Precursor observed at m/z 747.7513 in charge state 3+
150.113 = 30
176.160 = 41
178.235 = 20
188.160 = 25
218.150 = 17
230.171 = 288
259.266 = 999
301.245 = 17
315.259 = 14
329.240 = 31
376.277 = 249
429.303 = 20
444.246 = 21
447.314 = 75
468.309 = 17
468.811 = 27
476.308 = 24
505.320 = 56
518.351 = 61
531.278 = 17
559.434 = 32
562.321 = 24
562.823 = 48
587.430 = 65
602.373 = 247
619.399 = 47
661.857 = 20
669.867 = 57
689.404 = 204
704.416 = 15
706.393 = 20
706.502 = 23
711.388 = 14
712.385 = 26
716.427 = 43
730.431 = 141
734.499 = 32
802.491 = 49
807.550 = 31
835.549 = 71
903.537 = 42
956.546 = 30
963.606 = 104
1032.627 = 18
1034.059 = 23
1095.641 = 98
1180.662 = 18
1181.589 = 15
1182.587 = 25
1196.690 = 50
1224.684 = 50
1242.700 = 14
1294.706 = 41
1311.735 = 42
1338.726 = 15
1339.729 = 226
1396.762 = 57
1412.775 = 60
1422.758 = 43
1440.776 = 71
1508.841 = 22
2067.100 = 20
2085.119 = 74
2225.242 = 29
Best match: [TMT6plex]-K[TMT6plex]FTQC[Carbamidomethyl]TNTISPEK[TMT6plex] [90%]
Modifications: a TMT 6/10/11-plex tag on the N-terminus, a TMT 6/10/11-plex tag on K1, carbamidomethylation on C5 and a TMT 6/10/11-plex tag on K13
Molecular formula: C90[13C]12H168N21[15N]3O29S
Matched intensity: 39%
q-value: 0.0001
From protein: Spore coat protein E (cotE, P14016)
Protein's organism: Bacillus subtilis
Residues the ladder does not order: none
Annotation:
230.171  cleaved tag
376.277  y1
505.320  y2
559.434  a1
562.321  b5 2+
587.430  b1
602.373  y3
669.867  b7 2+
689.404  y4
706.502  a2
711.388  b8-H2O 2+
734.499  b2
802.491  y5
807.550  a3
835.549  b3
903.537  y6
963.606  b4
1196.690  a6
1224.684  b6
1338.726  b7
1422.758  b8-NH3

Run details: Origin (species): Bacillus subtilis PY79. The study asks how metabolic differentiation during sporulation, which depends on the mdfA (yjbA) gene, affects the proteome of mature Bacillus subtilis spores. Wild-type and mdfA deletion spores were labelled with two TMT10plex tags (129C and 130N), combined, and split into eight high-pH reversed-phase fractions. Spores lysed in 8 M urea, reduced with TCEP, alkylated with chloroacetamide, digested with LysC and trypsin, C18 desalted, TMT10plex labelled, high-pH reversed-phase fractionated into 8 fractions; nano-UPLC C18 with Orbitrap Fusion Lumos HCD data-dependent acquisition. The sample: strain: PY79; material: mature spores; extract: high pH reversed-phase peptide fraction; fraction: 6. The sample was digested using trypsin.